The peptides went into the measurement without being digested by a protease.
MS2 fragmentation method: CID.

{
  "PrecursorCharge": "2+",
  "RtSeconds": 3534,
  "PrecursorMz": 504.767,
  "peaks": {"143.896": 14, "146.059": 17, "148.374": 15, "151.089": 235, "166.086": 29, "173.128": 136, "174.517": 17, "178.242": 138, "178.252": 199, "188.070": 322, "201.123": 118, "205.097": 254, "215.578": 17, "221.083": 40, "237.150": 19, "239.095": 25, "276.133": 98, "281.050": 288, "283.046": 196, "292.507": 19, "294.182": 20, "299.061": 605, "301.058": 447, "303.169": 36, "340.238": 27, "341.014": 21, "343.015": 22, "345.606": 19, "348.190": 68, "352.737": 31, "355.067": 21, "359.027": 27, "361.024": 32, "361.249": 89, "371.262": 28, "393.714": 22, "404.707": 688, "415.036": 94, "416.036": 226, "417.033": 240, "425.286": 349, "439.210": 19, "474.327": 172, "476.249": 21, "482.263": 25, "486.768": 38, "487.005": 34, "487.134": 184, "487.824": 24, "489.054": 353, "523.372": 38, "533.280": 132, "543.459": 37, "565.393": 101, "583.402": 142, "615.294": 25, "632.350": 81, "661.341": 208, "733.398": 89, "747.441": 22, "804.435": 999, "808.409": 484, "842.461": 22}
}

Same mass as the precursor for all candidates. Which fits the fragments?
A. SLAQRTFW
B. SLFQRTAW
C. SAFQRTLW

SLFQRTAW, listed as B. b and y ions matched in the spectrum: 5 for A, 12 for B and 2 for C.

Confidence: 99%
Identified fragments: a2+ at 173.128, b2+ at 201.123, y1+ at 205.097, y2+ at 276.133, b3+ at 348.190, b7-H2O++ at 393.714, y6++ at 404.707, b4+ at 476.249, y4+ at 533.280, b5+ at 632.350, y5+ at 661.341, b6+ at 733.398, b7+ at 804.435, y6+ at 808.409